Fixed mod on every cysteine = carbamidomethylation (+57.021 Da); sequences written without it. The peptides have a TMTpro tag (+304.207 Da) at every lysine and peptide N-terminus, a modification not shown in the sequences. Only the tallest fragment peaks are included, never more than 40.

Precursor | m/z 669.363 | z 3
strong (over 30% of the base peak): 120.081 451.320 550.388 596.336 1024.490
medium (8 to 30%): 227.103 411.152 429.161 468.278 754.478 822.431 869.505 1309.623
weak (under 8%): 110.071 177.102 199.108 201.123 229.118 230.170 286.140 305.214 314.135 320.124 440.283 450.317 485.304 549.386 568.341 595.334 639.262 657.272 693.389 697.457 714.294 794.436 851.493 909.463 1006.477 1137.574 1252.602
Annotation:
596.336 b2
451.320 y1
1024.490 b6
550.388 y2
120.081 immonium F
468.278 b1
822.431 b4
869.505 y5
754.478 y4
429.161 internal PESD
227.103 internal PE
1309.623 b9
1006.477 b6-H2O
909.463 b5
697.457 y3
568.341 a2
199.108 internal PE-CO
794.436 a4
657.272 internal PESDID
201.123 internal DI-CO
305.214 whole tag
1252.602 b8
1137.574 b7
314.135 internal PES
440.283 a1
229.118 internal DI
693.389 b3
851.493 y5-H2O
320.124 internal DGF
286.140 internal IDG
Proposed peptide: YQPESDIDGFVK
Conf.: 0.99
Molecular formula: C79[13C]14H142N16[15N]4O28
Calculated monoisotopic mass: 2005.0654 Da
Explained intensity: 92%
Protein: Solute carrier family 7, member 14 (Slc7a14, D3ZSU3)
Location: 431-442
Protein's organism: Rattus norvegicus
Stretches of unproven order: none

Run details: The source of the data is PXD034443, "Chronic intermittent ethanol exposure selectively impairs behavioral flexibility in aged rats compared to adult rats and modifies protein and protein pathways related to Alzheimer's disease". The biological material was derived from Rattus norvegicus. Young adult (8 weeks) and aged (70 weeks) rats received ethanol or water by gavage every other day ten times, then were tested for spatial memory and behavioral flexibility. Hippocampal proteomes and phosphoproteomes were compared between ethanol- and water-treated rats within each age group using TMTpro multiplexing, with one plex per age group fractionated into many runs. Sample conditions: material: hippocampus; time: young adult (8 weeks old at start); tmt mix: ethanol gavage and water gavage rats; fraction: 20. Enzyme used for proteolysis: trypsin. Instrument = Q Exactive HF.